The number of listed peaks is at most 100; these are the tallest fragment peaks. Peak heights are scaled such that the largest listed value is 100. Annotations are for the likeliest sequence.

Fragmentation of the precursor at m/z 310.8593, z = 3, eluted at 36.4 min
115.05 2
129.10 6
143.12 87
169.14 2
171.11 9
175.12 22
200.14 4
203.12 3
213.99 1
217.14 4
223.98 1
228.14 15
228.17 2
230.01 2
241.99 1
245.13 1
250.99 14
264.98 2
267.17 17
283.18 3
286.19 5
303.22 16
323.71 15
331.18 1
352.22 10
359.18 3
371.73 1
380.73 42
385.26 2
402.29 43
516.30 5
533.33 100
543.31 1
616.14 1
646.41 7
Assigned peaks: {"175.12": "y1", "303.22": "y2", "402.29": "y3", "533.33": "y4", "267.17": "y4²⁺", "646.41": "y5", "323.71": "y5²⁺", "352.22": "y6²⁺", "380.73": "y7²⁺", "171.11": "b2", "228.14": "b3", "286.19": "y2-NH3", "385.26": "y3-NH3", "516.30": "y4-NH3", "143.12": "a2", "200.14": "a3", "115.05": "internal GG", "217.14": "internal IM-CO", "245.13": "internal IM", "359.18": "internal GGIM"}
Interpretation: GLGGIMVKR, 99%
PTMs: none; Error: +8.6 ppm; Matched intensity: 91%; Protein match: Metastasis-associated protein MTA2 (MTA2, O94776); Protein positions: 552-560; Organism: Homo sapiens

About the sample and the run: Sample organism: Homo sapiens. Enzymatic digestion was performed using trypsin. MS/MS fragmentation: HCD.